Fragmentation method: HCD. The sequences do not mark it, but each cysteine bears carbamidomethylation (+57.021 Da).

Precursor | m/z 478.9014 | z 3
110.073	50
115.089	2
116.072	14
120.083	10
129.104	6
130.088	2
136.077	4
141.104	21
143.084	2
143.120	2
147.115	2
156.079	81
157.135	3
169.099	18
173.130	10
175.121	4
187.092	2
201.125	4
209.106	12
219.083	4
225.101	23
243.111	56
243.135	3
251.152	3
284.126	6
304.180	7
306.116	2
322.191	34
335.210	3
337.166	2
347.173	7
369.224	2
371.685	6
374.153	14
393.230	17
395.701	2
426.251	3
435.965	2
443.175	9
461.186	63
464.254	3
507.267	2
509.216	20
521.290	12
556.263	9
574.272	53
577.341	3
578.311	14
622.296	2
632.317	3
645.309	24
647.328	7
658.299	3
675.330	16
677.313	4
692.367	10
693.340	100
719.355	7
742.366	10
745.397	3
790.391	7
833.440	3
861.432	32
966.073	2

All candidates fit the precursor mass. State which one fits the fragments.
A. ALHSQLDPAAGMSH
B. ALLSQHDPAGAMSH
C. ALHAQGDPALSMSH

ALHAQGDPALSMSH, choice C. The b and y ion matches total 4 for A, 3 for B and 17 for C.

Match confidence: 0.99
Fragment matches: y1 (156.079), y2 (243.111), y3 (374.153), y4 (461.186), y5 (574.272), y6 (645.309), y7 (742.366), y7++ (371.685), b3 (322.191), b4 (393.230), b5 (521.290), b6 (578.311), b7 (693.340), b7++ (347.173), b8 (790.391), b8++ (395.701), b9 (861.432), y2-H2O (225.101), y4-H2O (443.175), y5-H2O (556.263), b3-H2O (304.180), b7-H2O (675.330), a2 (157.135), a9 (833.440), internal-PA-CO (141.104), internal-PA (169.099), internal-LS-CO (173.130), internal-LS (201.125), internal-HA (209.106), internal-SM (219.083), internal-LH (251.152), internal-DPA (284.126), internal-SMS (306.116), internal-HAQ (337.166), Imm-H (110.073)